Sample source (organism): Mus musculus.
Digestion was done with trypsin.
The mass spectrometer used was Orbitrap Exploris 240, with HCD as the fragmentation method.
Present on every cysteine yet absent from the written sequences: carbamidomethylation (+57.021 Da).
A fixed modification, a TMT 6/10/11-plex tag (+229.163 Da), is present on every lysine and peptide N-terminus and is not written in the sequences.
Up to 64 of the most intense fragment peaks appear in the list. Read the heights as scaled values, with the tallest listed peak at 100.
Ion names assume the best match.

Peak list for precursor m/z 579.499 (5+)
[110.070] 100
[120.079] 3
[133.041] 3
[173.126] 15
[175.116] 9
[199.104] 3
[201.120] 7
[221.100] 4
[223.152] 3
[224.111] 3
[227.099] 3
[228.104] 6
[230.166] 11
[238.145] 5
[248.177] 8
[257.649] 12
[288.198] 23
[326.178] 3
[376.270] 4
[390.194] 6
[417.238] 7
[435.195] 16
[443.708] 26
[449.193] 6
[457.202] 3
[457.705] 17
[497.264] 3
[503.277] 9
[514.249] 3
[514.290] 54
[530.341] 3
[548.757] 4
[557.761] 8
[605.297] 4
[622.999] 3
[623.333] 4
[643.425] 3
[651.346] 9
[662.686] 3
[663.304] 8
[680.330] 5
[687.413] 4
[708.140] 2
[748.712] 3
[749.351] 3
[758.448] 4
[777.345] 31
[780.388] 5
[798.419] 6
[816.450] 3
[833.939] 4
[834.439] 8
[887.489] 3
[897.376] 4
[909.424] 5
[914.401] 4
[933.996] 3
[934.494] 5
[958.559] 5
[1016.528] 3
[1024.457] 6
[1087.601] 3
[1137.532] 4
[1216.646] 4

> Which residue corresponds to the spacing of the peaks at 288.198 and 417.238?
Between the peaks lies a gap of 129.040, matching glutamate (E), for which the residue mass is 129.043.

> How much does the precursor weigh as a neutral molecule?
The calculation (m/z − 1.00728) × 5 returns 2892.459 Da.

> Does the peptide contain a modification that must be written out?
No, nothing to report.

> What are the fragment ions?
175.116 y1 +R
288.198 y2 +L
417.238 y3 +E
514.290 y4 +P
257.649 y4^2
651.346 y5 +H
326.178 y5^2
780.388 y6 +E
909.424 y7 +E
1024.457 y8 +D
1137.532 y9 +L
798.419 y11^2 +TK
833.939 y12^2 +A
933.996 y14^2 +SL
622.999 y14^3
390.194 b1 +C
503.277 b2 +I
663.304 b3 +C
777.345 b4 +N
914.401 b5 +H
457.705 b5^2
514.249 b6^2 +L
557.761 b7^2 +S
497.264 y4-NH3
897.376 b5-NH3
449.193 b5-NH3^2
548.757 b7-H2O^2
605.297 b8-H2O^2
749.351 a4
173.126 int. LS-CO
199.104 int. PE-CO
201.120 int. LS
227.099 int. PE
530.341 int. ATK
643.425 int. LATK
687.413 int. TKLD
110.070 Imm-H
133.041 Imm-C(cam)
230.166 tag ion
623.333 y14^3 isotope
834.439 y12^2 isotope
934.494 y14^2 isotope

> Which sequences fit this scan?
CICNHLSLATKLDEEHPELR
ID confidence: 99%

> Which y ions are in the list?
y1, y2, y3, y4, y5, y6, y7, y8, y9, y11, y12 and y14.

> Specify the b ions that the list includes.
b1, b2, b3, b4, b5, b6 and b7.